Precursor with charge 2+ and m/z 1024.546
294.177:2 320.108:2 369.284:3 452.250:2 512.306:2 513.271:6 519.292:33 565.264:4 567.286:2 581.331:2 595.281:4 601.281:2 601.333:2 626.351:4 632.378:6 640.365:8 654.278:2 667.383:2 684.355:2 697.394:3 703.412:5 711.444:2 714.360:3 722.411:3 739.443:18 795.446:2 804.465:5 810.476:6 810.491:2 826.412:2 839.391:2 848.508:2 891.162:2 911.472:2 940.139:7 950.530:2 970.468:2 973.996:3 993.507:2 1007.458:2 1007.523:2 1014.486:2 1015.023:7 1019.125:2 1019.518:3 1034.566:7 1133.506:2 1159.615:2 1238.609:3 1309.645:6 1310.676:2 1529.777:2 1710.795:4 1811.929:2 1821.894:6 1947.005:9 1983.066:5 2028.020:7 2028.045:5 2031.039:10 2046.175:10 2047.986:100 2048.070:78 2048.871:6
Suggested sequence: IIGLDQVAGM[+15.9949]SE[+14.0157]TALPGAFK
Posterior probability: 0.85
Intensity explained: 44%; Cleavages seen: 12 of 19; Protein's organism: Mus musculus; Measured neutral mass: 2047.077 Da; Order taken from the database: G3-L4, G9-M10, S11-E12, P16-A18, F19-K20
Fragment ions: 2048.07 = p+ | 519.29 = y5+ | 739.44 = b7+ | 640.37 = b6+ | 1034.57 = y10+ | 1309.65 = y13+ | 810.48 = b8+ | 632.38 = y6+ | 1821.89 = y18+ | 804.47 = y8+ | 703.41 = y7+ | 1238.61 = y12+ | 722.41 = b7-NH3+ | 711.44 = a7+ | 826.41 = y16++ | 950.53 = b10-CH4SO+ | 512.31 = b5+ | 294.18 = y2+ | 911.47 = y18++ | 1529.78 = b15+

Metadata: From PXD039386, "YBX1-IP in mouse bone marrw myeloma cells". Source organism: Mus musculus. Conditions of this sample: material: bone marrow myeloma cells; treatment: immunoprecipitation with anti-YBX1 antibody; extract: YBX1 immunoprecipitate, in-gel trypsin digest. Enzyme: trypsin. Peptides were fragmented with CID and the spectra were recorded on Q Exactive HF.